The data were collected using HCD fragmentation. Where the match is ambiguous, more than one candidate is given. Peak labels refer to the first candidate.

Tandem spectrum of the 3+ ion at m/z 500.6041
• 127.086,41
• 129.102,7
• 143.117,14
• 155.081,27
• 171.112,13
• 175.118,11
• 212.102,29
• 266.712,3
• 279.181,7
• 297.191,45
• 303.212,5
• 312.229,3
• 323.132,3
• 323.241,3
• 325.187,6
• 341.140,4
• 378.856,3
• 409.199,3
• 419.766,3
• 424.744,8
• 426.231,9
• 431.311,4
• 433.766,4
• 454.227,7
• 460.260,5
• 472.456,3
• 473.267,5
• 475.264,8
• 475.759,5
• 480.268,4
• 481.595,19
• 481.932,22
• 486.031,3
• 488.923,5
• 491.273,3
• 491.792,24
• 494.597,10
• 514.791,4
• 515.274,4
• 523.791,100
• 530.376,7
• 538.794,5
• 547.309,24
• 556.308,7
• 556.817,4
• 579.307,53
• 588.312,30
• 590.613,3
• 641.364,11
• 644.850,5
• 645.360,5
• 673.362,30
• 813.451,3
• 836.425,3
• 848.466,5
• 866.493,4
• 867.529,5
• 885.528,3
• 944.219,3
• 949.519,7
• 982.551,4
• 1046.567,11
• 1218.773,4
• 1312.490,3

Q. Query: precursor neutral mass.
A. Neutral mass: 1498.790 Da; formula: (m/z − 1.00728) × 3.

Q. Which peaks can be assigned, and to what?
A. 175.118 (y1), 303.212 (y2), 431.311 (y3), 530.376 (y4), 848.466 (y7), 424.744 (y7^2), 949.519 (y8), 475.264 (y8^2), 1046.567 (y9), 523.791 (y9^2), 588.312 (y10^2), 644.850 (y11^2), 673.362 (y12^2), 481.595 (y13^3), 155.081 (b2), 212.102 (b3), 325.187 (b4), 454.227 (b5), 885.528 (y8-CH4SO), 491.792 (y9-CH4SO^2), 514.791 (y9-H2O^2), 515.274 (y9-NH3^2), 556.308 (y10-CH4SO^2), 579.307 (y10-H2O^2), 641.364 (y12-CH4SO^2), 127.086 (a2), 297.191 (a4), 426.231 (a5), 494.597 (precursor-H2O^3), 143.117 (GI-CO internal), 171.112 (GI internal), 481.932 (y13^3 M+1)

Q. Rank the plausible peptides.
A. GPGIEPTGNM[Oxidation]VKKR
P(correct): 99%